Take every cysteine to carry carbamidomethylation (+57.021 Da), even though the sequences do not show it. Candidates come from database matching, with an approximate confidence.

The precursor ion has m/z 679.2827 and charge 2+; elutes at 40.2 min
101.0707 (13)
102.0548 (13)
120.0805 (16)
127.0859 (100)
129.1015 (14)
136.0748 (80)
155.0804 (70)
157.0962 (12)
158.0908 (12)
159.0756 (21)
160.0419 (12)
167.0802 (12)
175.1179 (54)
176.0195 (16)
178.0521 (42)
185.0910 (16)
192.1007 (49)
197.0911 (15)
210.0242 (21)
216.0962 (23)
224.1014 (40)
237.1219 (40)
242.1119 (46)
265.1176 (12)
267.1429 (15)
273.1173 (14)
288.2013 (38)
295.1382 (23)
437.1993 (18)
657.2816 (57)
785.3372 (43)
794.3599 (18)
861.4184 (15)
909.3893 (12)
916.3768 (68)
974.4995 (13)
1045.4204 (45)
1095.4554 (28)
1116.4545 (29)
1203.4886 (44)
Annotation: 175.1179 [y1]; 437.1993 [y3]; 657.2816 [y5]; 785.3372 [y6]; 916.3768 [y7]; 1045.4204 [y8]; 1116.4545 [y9]; 1203.4886 [y10]; 155.0804 [b2]; 242.1119 [b3]; 158.0908 [y1-17]; 224.1014 [b3-18]; 295.1382 [b4-18]; 127.0859 [a2]; 157.0962 [PS-28 internal]; 159.0756 [SA internal]; 167.0802 [PS-18 internal]; 185.0910 [PS internal]; 101.0707 [Q immonium]; 102.0548 [E immonium]; 136.0748 [Y immonium]
Proposed peptides:
#1 GPSAEMQGYMMR | 99%
Chemical formula: C55H88N16O18S3 | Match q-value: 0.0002 | Precursor neutral mass: 1356.551 Da | Order not fixed by the main ion series: G1-P2, G8-Y9

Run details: Sample conditions: organism: Rattus norvegicus. Protein cleavage by trypsin. The peptide ions were fragmented by HCD; the mass spectrometer was Q Exactive.